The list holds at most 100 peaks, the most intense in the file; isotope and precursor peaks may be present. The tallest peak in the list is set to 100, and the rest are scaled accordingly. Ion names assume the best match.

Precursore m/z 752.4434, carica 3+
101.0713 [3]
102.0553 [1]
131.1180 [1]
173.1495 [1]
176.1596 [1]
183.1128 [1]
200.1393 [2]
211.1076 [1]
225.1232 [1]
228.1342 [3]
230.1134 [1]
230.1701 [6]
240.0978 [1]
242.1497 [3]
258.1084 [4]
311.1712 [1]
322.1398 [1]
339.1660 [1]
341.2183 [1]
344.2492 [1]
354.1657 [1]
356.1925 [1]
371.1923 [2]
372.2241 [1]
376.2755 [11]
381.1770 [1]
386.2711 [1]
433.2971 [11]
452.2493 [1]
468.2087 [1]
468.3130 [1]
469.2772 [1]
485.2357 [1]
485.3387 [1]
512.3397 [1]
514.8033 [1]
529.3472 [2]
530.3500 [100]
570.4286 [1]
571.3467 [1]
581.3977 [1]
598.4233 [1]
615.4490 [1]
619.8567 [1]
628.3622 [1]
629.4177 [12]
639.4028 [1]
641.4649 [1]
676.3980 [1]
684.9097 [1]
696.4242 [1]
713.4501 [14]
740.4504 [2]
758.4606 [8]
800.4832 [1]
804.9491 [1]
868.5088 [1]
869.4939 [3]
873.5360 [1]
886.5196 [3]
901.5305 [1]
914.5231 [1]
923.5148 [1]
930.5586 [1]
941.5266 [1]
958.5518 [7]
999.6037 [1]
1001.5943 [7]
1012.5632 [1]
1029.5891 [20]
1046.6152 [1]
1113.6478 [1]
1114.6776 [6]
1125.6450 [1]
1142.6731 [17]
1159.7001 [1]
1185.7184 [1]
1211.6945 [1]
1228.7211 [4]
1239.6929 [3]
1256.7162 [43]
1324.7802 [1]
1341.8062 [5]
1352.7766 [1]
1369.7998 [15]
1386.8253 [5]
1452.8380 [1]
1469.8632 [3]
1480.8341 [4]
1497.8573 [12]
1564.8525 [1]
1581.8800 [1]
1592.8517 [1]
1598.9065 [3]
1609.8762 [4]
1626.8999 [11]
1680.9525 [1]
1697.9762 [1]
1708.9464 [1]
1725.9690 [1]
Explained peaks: y1 = 376.28 | y2 = 433.30 | y3 = 530.35 | y4 = 629.42 | y5 = 758.46 | y6 = 886.52 | y7 = 999.60 | y8 = 1113.65 | b1 = 386.27 | b2 = 485.34 | b3 = 598.42 | b4 = 713.45 | b5 = 800.48 | b6 = 901.53 | b7 = 958.55 | b8 = 1029.59 | b9 = 1142.67 | b10 = 1256.72 | b11 = 1369.80 | b12 = 1497.86 | b13 = 1626.90 | b14 = 1725.97 | y3-H2O = 512.34 | y5-H2O = 740.45 | y6-H2O = 868.51 | y6-NH3 = 869.49 | b2-NH3 = 468.31 | b3-NH3 = 581.40 | b4-NH3 = 696.42 | b7-NH3 = 941.53 | b8-NH3 = 1012.56 | b9-NH3 = 1125.65 | b10-NH3 = 1239.69 | b10-H2O++ = 619.86 | b11-NH3 = 1352.78 | b11-H2O++ = 676.40 | b12-NH3 = 1480.83 | b13-NH3 = 1609.88 | b13-H2O++ = 804.95 | b14-NH3 = 1708.95 | a3 = 570.43 | a6 = 873.54 | a7 = 930.56 | a8 = 1001.59 | a9 = 1114.68 | a10 = 1228.72 | a11 = 1341.81 | a12 = 1469.86 | a13 = 1598.91 | a14 = 1697.98 | internal LN-CO = 200.14 | internal LN = 228.13 | internal TGA = 230.11 | internal QE-H2O = 240.10 | internal LQ = 242.15 | internal QE = 258.11 | internal LNL = 341.22 | internal NLQ = 356.19 | internal LQE = 371.19 | internal LNLQ = 469.28 | internal NLQE = 485.24 | imm. Q = 101.07 | imm. E = 102.06 | whole tag = 230.17
Candidate peptides:
1) (+229.16)-RVIDSTGALNLQEVPGK(+229.16) (firm, 99%)
Modifications: a TMT 6/10/11-plex tag on the N-terminus and a TMT 6/10/11-plex tag on K17 | Molecular formula: C93[13C]8H173N25[15N]2O30 | Calculated monoisotopic mass: 2254.3051 Da | Share of listed intensity explained: 93% | Neutral mass: 2254.308 Da

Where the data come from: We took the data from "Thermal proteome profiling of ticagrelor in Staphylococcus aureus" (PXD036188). The sample under study is from Staphylococcus aureus. Sample details: tmt mix: ticagrelor doses and temperatures (2D thermal proteome profiling). Digestion enzyme: trypsin. The instrument in this experiment was Q Exactive.